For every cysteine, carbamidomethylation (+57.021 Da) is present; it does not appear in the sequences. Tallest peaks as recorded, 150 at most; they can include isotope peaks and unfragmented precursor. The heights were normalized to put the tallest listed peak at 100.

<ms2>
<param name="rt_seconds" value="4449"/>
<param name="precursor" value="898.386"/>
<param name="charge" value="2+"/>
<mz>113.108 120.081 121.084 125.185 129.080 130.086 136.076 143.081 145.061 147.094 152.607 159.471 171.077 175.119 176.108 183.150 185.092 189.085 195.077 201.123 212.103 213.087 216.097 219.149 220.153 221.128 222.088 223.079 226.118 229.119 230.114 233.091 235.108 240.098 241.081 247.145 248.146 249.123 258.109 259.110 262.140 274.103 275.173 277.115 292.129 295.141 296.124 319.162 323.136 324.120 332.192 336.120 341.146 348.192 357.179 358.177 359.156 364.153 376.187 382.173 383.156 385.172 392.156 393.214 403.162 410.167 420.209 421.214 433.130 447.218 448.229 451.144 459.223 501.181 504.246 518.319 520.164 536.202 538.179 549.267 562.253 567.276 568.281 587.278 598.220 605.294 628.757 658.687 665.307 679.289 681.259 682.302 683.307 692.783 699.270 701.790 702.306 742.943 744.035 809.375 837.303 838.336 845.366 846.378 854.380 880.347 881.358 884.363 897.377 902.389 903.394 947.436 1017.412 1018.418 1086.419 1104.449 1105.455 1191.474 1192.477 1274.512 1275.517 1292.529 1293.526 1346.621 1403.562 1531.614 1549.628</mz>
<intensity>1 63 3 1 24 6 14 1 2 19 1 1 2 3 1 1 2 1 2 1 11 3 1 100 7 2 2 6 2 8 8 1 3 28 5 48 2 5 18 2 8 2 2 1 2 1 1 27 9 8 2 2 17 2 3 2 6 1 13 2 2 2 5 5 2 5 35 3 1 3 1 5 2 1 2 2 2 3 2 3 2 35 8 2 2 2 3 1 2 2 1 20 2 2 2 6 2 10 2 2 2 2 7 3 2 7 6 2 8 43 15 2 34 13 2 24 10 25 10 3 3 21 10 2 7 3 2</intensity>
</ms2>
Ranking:
1. FVEQTSSN[Deamidated]GYDFTGDK (confidence 0.99)
Chemical formula: C78H110N18O31
Cleavages seen: 13 of 15
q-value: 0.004
From protein: F5/8 type C domain-containing protein (CKM354_000090500, A0A9P3CBS3)
Protein positions: 154-169
Observed mass: 1794.757 Da
Residues the ladder does not order: F1-V2, D15-K16
Marked peaks: 262.140 (y2), 319.162 (y3), 420.209 (y4), 567.276 (y5), 682.302 (y6), 845.366 (y7), 902.389 (y8), 1017.412 (y9), 1104.449 (y10), 1191.474 (y11), 1292.529 (y12), 1549.628 (y14), 247.145 (b2), 376.187 (b3), 504.246 (b4), 605.294 (b5), 130.086 (y1-NH3), 549.267 (y5-H2O), 1274.512 (y12-H2O), 1403.562 (y13-NH3), 701.790 (y13-H2O^2+), 1531.614 (y14-H2O), 358.177 (b3-H2O), 587.278 (b5-H2O), 219.149 (a2), 348.192 (a3), 201.123 (int. VE-CO), 212.103 (int. QT-H2O), 221.128 (int. FT-CO), 229.119 (int. VE), 230.114 (int. QT), 240.098 (int. EQ-H2O), 249.123 (int. FT), 258.109 (int. EQ), 274.103 (int. TGD), 336.120 (int. N[Deamidated]GY), 341.146 (int. EQT-H2O), 357.179 (int. VEQ), 359.156 (int. EQT), 364.153 (int. DFT), 451.144 (int. N[Deamidated]GYD), 120.081 (imm F), 136.076 (imm Y), 121.084 (imm F M+1), 220.153 (a2 M+1), 248.146 (b2 M+1), 259.110 (int. EQ M+1), 421.214 (y4 M+1), 568.281 (y5 M+1), 683.307 (y6 M+1), 903.394 (y8 M+1), 1018.418 (y9 M+1), 1105.455 (y10 M+1), 1192.477 (y11 M+1), 1275.517 (y12-H2O M+1), 1293.526 (y12 M+1)

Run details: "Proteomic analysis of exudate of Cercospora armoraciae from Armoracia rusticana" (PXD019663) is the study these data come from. Sample from Cercospora armoraciae. Sample conditions: material: hyphal exudate droplets; medium: potato dextrose agar; time: 20 days growth. Digestion: trypsin. Instrument for these spectra: Orbitrap Fusion Lumos.